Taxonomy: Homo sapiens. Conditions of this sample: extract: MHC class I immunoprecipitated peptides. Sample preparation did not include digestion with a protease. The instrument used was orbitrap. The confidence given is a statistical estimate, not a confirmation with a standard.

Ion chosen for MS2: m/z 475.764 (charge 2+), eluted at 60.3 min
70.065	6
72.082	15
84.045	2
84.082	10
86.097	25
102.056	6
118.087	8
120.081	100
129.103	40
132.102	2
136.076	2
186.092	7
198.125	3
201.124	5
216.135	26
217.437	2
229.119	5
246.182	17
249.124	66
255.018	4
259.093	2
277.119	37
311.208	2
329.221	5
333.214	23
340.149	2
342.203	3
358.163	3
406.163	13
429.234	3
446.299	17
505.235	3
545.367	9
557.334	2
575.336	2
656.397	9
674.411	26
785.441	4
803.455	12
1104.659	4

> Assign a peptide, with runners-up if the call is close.
FEEVLSKV
Confidence: 99%

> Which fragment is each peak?
Imm-F (120.081); a2 (249.124); b2 (277.119); y6 (674.411); internal-SK (216.135); Imm-L/I (86.097); y3 (333.214); y4 (446.299); y2 (246.182); Imm-V (72.082); b3 (406.163); y7 (803.455); Imm-K-NH3 (84.082); y5 (545.367); y6-H2O (656.397); y1 (118.087); Imm-E (102.056); internal-EV (229.119); internal-LSK (329.221); internal-LS (201.124); y7-H2O (785.441); internal-SK-H2O (198.125); internal-EVLS (429.234); internal-EEV (358.163); b4 (505.235); internal-EVL (342.203); internal-EEV-H2O (340.149); internal-EE (259.093); Imm-E-H2O (84.045); internal-LSK-H2O (311.208)

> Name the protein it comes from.
Protein Niban 2 (NIBAN2, Q96TA1), residues 287 to 294.

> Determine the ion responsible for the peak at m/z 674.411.
The ion y6 accounts for m/z 674.411: the last 6 residues (EVLSKV), charge 1+.

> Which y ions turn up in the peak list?
y1, y2, y3, y4, y5, y6 and y7.